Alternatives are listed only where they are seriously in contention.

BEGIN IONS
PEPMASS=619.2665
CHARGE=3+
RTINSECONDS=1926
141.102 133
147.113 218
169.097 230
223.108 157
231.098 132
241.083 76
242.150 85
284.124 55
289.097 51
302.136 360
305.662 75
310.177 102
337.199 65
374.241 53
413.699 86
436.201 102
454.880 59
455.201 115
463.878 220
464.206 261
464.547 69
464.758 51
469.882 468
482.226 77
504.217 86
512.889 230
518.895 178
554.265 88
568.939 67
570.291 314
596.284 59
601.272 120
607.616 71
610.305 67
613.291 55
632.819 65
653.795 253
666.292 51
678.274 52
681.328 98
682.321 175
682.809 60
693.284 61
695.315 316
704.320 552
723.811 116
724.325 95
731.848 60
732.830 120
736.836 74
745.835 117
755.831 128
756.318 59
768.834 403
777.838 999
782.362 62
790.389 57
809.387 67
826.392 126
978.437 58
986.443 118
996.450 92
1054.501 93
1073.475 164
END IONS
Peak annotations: {"y3": 302.136, "b3": 337.199, "b5 2+": 305.662, "b7": 826.392, "b7 2+": 413.699, "b9": 1054.501, "b10 2+": 596.284, "b11 2+": 653.795, "b12 2+": 704.320, "b13 2+": 777.838, "y3-H2O": 284.124, "b12-H2O 2+": 695.315, "b13-H2O 2+": 768.834}
Peptide call: KAHC(cam)LSEVEHDTM(ox)PAD
Estimated confidence: very high, 99%
PTMs: carbamidomethylation on C4 and oxidation on M13
Precursor mass error: -5.4 ppm
Explained intensity: 37%
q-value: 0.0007
Source protein: Albumin (Alb, P07724)
Protein positions: 310-325
Species: Mus musculus
Peptide ends: one end was not made by the enzyme

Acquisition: The material is from Mus musculus. Sample conditions: genotype: wild type; material: platelet releasate; treatment: thrombin 0.5 U/ml; time: 5 min; sex: male. The digesting enzyme was trypsin. These are HCD spectra acquired on Q Exactive HF.